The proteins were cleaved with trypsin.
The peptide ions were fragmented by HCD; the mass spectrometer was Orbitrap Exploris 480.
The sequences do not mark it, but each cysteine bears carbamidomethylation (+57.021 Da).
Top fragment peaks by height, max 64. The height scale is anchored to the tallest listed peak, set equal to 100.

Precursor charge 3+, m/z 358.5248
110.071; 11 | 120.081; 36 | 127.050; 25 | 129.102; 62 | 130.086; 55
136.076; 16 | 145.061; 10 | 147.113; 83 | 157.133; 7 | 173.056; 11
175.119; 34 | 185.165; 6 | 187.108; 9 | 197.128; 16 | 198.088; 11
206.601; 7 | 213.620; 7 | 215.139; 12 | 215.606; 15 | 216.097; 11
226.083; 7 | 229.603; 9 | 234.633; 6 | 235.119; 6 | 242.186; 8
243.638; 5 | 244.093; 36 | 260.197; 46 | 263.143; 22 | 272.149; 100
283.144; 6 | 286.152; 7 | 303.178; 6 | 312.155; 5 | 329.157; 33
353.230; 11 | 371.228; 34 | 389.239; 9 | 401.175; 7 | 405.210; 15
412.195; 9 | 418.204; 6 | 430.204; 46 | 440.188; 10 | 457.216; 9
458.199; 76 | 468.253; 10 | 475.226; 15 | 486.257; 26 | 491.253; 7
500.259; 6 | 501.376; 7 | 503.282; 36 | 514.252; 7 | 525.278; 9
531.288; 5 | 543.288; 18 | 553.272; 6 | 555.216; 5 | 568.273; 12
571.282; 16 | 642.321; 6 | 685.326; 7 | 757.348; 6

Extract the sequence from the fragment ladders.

Neutral precursor mass: 1072.553 Da, from m/z 358.5248 at charge 3+.

y series, read from the C-terminus, beginning at water plus a proton (19.018):
y1 147.113: +128.095 = K
y2 260.197: +113.084 = L/I
y3 389.239: +129.042 = E
y4 503.282: +114.043 = N
Final y -> MH+: 570.28 = a stretch that the mass alone does not identify

b ions read from the N-terminal end; the starting point is a proton (1.007):
b2 173.056: +172.049 = a gap consistent with D + G
b3 329.157: +156.101 = R
b4 458.199: +129.042 = E
b5 571.282: +113.083 = L/I
b6 685.326: +114.044 = N
From the final b ion to the whole peptide (MH+ minus water): 370.22 = a stretch that the mass alone does not identify

Combined: <gap 172.049>RELNELK. These steps give only the mass of each gap. L = Leu or Ile.

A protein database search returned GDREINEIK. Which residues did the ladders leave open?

172.049: GD, 172.048 by calculation
Whole peptide: calculated 1072.551 Da, measured 1072.553.

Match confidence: 99%
Labelled peaks:
- 129.102: y1-H2O+
- 130.086: y1-NH3+
- 145.061: a2+
- 147.113: y1+
- 173.056: b2+
- 216.097: internal NE-CO
- 226.083: internal NE-H2O
- 229.603: b4++
- 242.186: y2-H2O+
- 244.093: internal NE
- 260.197: y2+
- 286.152: internal RE
- 329.157: b3+
- 371.228: y3-H2O+
- 389.239: y3+
- 401.175: internal DRE
- 430.204: a4+
- 440.188: b4-H2O+
- 458.199: b4+
- 486.257: y4-NH3+
- 500.259: y8-NH3++
- 503.282: y4+
- 543.288: a5+
- 553.272: b5-H2O+
- 571.282: b5+
- 685.326: b6+